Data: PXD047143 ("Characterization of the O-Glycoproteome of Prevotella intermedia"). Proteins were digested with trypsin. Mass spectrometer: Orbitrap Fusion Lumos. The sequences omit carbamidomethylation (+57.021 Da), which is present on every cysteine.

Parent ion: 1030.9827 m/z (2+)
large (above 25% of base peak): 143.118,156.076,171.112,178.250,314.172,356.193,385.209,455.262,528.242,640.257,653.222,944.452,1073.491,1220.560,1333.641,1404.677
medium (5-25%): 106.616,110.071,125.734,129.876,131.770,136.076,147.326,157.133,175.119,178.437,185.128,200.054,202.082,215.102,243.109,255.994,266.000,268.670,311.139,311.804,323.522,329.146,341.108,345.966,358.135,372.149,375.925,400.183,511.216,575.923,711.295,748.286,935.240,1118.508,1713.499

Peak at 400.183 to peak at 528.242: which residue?
With a residue mass of 128.059, glutamine (Q) matches the gap of 128.059.

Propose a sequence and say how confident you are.
AVDNQEALFETCDIVSLH (prob. 99%)

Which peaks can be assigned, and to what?
156.076: y1, 356.193: y3, 455.262: y4, 944.452: y8, 1073.491: y9, 1220.560: y10, 1333.641: y11, 1404.677: y12, 171.112: b2, 400.183: b4, 528.242: b5, 511.216: b5-NH3, 640.257: b6-NH3, 711.295: b7-NH3, 143.118: a2, 157.133: int(AL-CO), 185.128: int(AL), 215.102: int(VD), 243.109: int(NQ), 314.172: int(EAL), 329.146: int(VDN), 358.135: int(DNQ), 372.149: int(NQE), 110.071: immonium H

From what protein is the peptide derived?
3-phosphoglycerate dehydrogenase (CTM58_04520, A0A2M8TU09), residues 177 to 194; number of other genes with the same peptide: 2.

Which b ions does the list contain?
b2, b4 and b5.

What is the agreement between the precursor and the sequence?
We calculate m/z 1030.9833, so the error is -0.6 ppm.